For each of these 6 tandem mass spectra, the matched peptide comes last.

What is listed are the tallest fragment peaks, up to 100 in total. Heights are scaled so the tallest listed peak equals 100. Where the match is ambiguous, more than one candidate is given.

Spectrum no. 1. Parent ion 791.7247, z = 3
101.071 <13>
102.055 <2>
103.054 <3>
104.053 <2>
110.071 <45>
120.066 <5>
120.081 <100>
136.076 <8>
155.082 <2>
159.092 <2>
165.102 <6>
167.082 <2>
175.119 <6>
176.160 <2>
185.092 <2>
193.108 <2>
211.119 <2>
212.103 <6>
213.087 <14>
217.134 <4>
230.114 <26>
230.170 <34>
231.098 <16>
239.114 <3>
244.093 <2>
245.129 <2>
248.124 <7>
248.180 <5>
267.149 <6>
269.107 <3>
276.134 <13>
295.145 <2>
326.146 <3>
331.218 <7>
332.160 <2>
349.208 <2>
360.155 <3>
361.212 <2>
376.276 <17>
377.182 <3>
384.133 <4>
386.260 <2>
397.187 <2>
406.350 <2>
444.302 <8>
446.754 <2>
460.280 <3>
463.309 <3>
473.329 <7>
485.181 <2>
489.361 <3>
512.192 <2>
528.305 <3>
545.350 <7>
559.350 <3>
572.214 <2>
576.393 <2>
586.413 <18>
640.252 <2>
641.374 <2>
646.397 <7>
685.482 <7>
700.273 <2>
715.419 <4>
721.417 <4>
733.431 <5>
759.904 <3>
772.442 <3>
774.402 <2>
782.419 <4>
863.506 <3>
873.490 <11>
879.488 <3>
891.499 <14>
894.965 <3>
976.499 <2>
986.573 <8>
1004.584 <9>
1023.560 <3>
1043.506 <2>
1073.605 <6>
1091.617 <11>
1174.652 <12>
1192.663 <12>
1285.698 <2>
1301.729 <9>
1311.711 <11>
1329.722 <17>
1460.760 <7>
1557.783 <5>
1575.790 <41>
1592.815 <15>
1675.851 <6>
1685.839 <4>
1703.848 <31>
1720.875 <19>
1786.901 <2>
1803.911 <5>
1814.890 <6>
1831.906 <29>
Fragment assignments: imm. Q 101.071, y(1)-H2O 102.055, imm. M 104.053, imm. H 110.071, y(1) 120.066, imm. F 120.081, TH-CO internal 211.119, y(2)-H2O 230.114, intact tag 230.170, y(2)-NH3 231.098, TH internal 239.114, DQ internal 244.093, y(2) 248.124, FF-CO internal 267.149, HM internal 269.107, QF internal 276.134, FF internal 295.145, STH internal 326.146, b(1) 331.218, y(3)-H2O 377.182, HMD internal 384.133, b(2) 444.302, THMD internal 485.181, HMDQ internal 512.192, b(3) 545.350, b(4) 646.397, b(5)-H2O 715.419, b(5) 733.431, b(6)-H2O 772.442, a(7) 863.506, b(7)-H2O 873.490, b(7) 891.499, b(8)-H2O 986.573, b(8) 1004.584, b(9)-H2O 1073.605, b(9) 1091.617, b(10)-H2O 1174.652, b(10) 1192.663, a(11) 1301.729, b(11)-H2O 1311.711, b(11) 1329.722, b(12) 1460.760, b(13)-H2O 1557.783, b(13) 1575.790, a(14) 1675.851, b(14)-H2O 1685.839, b(14) 1703.848, a(15) 1803.911, b(15)-NH3 1814.890, b(15) 1831.906
Leading candidate: (+229.16)-TLTTSGTLSTHMDQQFFQT 0.99

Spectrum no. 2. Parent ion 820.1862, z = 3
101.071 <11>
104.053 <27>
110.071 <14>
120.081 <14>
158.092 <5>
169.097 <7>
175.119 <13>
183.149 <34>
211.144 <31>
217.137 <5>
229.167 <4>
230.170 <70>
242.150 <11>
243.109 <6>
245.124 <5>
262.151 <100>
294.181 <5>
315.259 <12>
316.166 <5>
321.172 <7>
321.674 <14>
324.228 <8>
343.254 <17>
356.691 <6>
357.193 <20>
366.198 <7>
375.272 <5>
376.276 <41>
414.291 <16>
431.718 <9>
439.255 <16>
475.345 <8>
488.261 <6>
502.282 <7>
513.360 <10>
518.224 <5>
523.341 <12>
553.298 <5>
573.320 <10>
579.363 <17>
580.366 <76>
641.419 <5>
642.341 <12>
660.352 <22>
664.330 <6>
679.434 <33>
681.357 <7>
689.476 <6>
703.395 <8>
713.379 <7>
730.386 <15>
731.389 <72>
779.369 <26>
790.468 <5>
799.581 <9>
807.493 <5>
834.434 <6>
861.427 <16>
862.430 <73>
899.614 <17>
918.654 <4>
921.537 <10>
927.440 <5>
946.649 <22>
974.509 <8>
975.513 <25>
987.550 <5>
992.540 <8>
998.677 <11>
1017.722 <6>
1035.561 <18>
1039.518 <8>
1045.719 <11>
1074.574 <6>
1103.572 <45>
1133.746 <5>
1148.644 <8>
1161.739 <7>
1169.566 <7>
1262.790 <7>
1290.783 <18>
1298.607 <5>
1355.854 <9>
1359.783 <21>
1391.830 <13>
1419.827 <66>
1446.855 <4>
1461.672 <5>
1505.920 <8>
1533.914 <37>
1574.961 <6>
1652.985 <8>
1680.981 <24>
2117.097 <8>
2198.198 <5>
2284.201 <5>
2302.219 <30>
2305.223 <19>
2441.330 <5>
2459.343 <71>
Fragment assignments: imm. F 120.081, intact tag 230.170, y(1) 376.276, y(2) 475.345, y(4) 689.476, b(3) 799.581, y(6) 899.614, a(4) 918.654, b(4) 946.649, a(5) 1017.722, b(5) 1045.719, b(9) 1446.855
Leading candidate: (+229.16)-K(+229.16)IVFVPGC(+57.02)SIPLTIVK(+229.16) 0.85 / anything else 0.15

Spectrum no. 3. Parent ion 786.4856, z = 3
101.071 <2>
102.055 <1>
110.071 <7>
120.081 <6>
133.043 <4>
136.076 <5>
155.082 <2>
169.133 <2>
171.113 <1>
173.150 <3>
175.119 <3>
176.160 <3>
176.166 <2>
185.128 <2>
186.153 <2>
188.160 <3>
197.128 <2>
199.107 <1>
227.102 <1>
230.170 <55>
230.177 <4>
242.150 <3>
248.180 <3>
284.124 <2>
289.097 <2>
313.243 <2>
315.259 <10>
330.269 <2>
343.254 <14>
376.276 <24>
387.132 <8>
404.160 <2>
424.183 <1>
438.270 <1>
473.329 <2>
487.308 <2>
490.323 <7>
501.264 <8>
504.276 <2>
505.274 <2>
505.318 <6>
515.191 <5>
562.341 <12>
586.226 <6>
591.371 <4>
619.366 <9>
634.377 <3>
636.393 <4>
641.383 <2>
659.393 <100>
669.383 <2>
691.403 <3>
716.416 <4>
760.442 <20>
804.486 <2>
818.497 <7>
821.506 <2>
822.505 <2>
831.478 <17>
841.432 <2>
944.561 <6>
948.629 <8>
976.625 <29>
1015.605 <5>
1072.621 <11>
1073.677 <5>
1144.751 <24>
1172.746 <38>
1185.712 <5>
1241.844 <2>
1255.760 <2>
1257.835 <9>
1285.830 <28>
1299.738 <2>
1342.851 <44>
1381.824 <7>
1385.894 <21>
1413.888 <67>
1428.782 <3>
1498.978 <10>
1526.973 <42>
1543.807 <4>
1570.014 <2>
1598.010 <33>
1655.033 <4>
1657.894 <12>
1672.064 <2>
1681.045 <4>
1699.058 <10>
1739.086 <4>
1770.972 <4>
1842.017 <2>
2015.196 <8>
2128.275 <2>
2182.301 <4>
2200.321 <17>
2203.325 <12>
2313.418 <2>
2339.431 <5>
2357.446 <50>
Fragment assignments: imm. E 102.055, imm. F 120.081, PG internal 155.082, PV-CO internal 169.133, LG internal 171.113, AL internal 185.128, PV internal 197.128, TP internal 199.107, intact tag 230.170, LGA internal 242.150, PGE internal 284.124, a(1) 315.259, b(1) 343.254, y(1) 376.276, PVLGA internal 438.270, y(2)-H2O 487.308, b(2) 490.323, y(2) 505.318, y(3) 562.341, a(3) 591.371, b(3) 619.366, y(11)-NH3²⁺ 634.377, y(4)-H2O 641.383, y(4) 659.393, y(5) 760.442, y(6) 831.478, y(7) 944.561, a(4) 948.629, b(4) 976.625, y(8) 1015.605, y(9) 1072.621, b(5) 1073.677, a(6) 1144.751, b(6) 1172.746, y(10) 1185.712, a(7) 1257.835, b(7) 1285.830, b(8) 1342.851, y(12) 1381.824, a(9) 1385.894, b(9) 1413.888, a(10) 1498.978, b(10) 1526.973, a(11) 1570.014, b(11) 1598.010, b(12)-H2O 1681.045, b(12) 1699.058, y(13) 1739.086, y(15) 2015.196, p 2357.446
Leading candidate: (+229.16)-IFEK(+229.16)PVLGALATPGEK(+229.16) 0.99

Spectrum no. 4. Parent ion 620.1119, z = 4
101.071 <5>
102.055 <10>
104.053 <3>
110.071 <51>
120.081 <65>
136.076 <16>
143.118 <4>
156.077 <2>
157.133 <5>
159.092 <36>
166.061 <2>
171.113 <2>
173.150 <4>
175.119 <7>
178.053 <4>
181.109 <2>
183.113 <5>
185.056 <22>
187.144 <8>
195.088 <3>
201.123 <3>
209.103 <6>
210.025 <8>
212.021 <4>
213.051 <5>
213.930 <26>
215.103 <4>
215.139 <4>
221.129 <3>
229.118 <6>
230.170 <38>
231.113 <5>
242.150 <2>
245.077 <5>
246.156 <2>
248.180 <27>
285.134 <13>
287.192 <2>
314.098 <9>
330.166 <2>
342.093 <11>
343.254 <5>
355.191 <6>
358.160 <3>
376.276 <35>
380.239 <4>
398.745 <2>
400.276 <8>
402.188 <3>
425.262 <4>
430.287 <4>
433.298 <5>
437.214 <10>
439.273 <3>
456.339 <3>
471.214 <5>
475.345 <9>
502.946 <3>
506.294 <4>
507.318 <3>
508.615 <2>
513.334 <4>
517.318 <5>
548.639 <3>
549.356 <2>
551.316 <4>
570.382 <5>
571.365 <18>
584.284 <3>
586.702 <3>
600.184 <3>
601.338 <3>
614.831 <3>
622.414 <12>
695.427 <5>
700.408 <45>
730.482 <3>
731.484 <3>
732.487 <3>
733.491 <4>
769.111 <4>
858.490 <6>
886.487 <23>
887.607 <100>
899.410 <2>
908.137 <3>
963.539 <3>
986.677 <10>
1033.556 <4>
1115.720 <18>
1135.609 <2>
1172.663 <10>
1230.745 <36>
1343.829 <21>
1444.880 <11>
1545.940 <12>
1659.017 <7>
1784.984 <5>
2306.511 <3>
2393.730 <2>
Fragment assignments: imm. E 102.055, imm. F 120.081, imm. W 159.092, TL-CO internal 187.144, LD-CO internal 201.123, TL internal 215.139, LD internal 229.118, intact tag 230.170, DE internal 245.077, TLD internal 330.166, b(1) 343.254, LDE internal 358.160, y(1) 376.276, y(2) 433.298, b(2) 456.339, y(6)-H2O²⁺ 549.356, b(3) 571.365, b(4) 700.408, a(5) 858.490, b(5) 886.487, y(4) 887.607, y(5) 986.677, b(6) 1033.556, y(6) 1115.720, y(7) 1230.745, y(8) 1343.829, y(9) 1444.880
Leading candidate: (+229.16)-LLDEWFTLDEVPK(+229.16)GK(+229.16) 0.99

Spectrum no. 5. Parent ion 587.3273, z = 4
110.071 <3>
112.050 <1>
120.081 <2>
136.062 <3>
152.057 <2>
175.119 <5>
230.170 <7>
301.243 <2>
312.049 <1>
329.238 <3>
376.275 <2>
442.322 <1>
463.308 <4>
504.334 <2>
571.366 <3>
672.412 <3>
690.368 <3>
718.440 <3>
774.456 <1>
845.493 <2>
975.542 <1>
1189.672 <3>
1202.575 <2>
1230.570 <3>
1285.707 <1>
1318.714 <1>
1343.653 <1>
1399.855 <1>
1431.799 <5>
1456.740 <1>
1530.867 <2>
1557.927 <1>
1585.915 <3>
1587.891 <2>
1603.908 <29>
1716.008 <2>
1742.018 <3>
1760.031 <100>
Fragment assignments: imm. H 110.071, intact tag 230.170, y(1) 376.275, y(2) 463.308, a(9) 1202.575, b(9) 1230.570, b(10) 1343.653, b(11) 1456.740
Leading candidate: (+229.16)-GGTQYDQNHIILNTVSK(+229.16) 0.90

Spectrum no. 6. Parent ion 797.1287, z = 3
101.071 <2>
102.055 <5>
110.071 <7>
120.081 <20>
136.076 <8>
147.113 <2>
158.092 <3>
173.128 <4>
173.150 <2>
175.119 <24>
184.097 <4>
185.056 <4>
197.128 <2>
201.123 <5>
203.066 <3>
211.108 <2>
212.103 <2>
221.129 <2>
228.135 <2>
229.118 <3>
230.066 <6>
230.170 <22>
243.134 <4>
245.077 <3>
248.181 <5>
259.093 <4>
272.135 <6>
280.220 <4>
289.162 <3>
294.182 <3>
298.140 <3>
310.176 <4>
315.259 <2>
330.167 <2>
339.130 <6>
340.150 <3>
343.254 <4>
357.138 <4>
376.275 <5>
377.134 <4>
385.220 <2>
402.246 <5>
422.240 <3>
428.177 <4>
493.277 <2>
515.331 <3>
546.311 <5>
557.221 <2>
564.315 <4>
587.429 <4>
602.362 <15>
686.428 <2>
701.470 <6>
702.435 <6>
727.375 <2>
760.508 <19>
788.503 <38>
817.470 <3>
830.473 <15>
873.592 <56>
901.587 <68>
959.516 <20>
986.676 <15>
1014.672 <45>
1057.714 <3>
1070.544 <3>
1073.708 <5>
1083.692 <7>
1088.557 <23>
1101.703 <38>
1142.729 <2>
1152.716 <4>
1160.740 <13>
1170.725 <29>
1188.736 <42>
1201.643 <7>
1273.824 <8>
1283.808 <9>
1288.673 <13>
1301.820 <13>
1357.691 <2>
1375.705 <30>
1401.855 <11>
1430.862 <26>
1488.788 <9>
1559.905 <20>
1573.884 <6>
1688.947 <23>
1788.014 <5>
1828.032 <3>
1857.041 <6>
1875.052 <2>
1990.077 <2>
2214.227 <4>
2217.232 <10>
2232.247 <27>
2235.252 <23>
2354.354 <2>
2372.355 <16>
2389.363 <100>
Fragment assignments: imm. E 102.055, y(1)-NH3 158.092, SL-CO internal 173.128, y(1) 175.119, SL internal 201.123, EV-H2O internal 211.108, LN internal 228.135, EV internal 229.118, intact tag 230.170, LE internal 243.134, EE internal 259.093, y(2)-NH3 272.135, y(2) 289.162, SLE internal 330.167, y(3)-NH3 385.220, y(3) 402.246, y(4) 515.331, b(1) 587.429, y(5) 602.362, b(2) 701.470, a(3) 760.508, b(3) 788.503, y(7) 830.473, a(4) 873.592, b(4) 901.587, y(8) 959.516, a(5) 986.676, b(5) 1014.672, y(9)-H2O 1070.544, a(6) 1073.708, b(6)-H2O 1083.692, y(9) 1088.557, b(6) 1101.703, a(7) 1160.740, b(7)-H2O 1170.725, b(7) 1188.736, y(10) 1201.643, a(8) 1273.824, b(8)-H2O 1283.808, y(11) 1288.673, b(8) 1301.820, y(12)-H2O 1357.691, y(12) 1375.705, b(9) 1430.862, y(13) 1488.788, b(10) 1559.905, b(11) 1688.947, b(12) 1788.014, b(13)-H2O 1857.041, b(13) 1875.052, p 2389.363
Leading candidate: (+229.16)-K(+229.16)NSLISSLEEEVSILNR 0.99

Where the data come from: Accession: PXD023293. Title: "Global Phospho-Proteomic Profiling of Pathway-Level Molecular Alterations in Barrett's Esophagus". Taxonomy: Homo sapiens. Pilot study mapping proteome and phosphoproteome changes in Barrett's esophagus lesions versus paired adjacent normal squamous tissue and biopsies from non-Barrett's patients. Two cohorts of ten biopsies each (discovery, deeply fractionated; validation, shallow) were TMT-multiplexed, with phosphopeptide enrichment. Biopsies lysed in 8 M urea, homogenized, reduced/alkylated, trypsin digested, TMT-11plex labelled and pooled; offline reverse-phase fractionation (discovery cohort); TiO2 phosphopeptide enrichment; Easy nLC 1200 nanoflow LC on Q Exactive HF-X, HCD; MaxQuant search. The protease here was trypsin. The peptides were measured on Q Exactive HF-X. The peak lists were processed by MaxQuant, which moves fragments of known charge to their 1+ m/z.